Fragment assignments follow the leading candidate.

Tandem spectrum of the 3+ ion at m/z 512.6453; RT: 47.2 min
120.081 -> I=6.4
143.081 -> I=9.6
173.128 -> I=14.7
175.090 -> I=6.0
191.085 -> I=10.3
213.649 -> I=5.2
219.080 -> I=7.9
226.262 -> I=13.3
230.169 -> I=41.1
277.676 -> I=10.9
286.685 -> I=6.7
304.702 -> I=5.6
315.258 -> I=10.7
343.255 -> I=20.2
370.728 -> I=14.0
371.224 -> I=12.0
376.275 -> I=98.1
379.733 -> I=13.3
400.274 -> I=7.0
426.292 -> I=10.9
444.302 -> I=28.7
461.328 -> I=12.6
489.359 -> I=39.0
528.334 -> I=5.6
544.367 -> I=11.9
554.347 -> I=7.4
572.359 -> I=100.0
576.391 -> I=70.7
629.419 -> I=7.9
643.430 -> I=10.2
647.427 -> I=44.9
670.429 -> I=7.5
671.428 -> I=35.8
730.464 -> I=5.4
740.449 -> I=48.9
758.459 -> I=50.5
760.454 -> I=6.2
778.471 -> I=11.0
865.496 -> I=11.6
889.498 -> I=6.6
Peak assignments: 376.275 y1 +K(tmt), 489.359 y2 +L, 576.391 y3 +S, 647.427 y4 +A, 778.471 y5 +M, 865.496 y6 +S, 343.255 b1 +(tmt)-I, 444.302 b2 +T, 572.359 b3 +Q, 671.428 b4 +V, 758.459 b5 +S, 889.498 b6 +M, 629.419 y4-H2O, 760.454 y5-H2O, 426.292 b2-H2O, 554.347 b3-H2O, 740.449 b5-H2O, 315.258 a1, 544.367 a3, 643.430 a4, 730.464 a5, 191.085 int(SM-CO), 219.080 int(SM), 230.169 tag ion
ID: (tmt)-ITQVSMASLK(tmt) 99%
PTMs: a TMT 6/10/11-plex tag on the N-terminus and a TMT 6/10/11-plex tag on K10 | Chemical formula: C62[13C]8H124N14[15N]2O19S | Calculated monoisotopic mass: 1534.9158 Da | Precursor mass error: -1.2 ppm | Intensity explained: 82% | Cleavages seen: 9 of 9 | Source protein: Exocyst complex component 2 (EXOC2, Q96KP1) | Neutral mass: 1534.914 Da

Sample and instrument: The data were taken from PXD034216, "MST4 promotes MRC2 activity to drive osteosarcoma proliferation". The material is from Homo sapiens. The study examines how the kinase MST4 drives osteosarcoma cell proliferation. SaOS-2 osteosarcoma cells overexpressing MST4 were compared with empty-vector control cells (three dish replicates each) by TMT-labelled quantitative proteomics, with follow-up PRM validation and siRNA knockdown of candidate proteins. The sample: strain: SaOS-2; material: osteosarcoma cells; tmt mix: MST4 overexpression and empty vector control, three replicates each. Enzymatic digestion was performed using trypsin. Spectra were acquired by HCD fragmentation; the instrument was Orbitrap Fusion.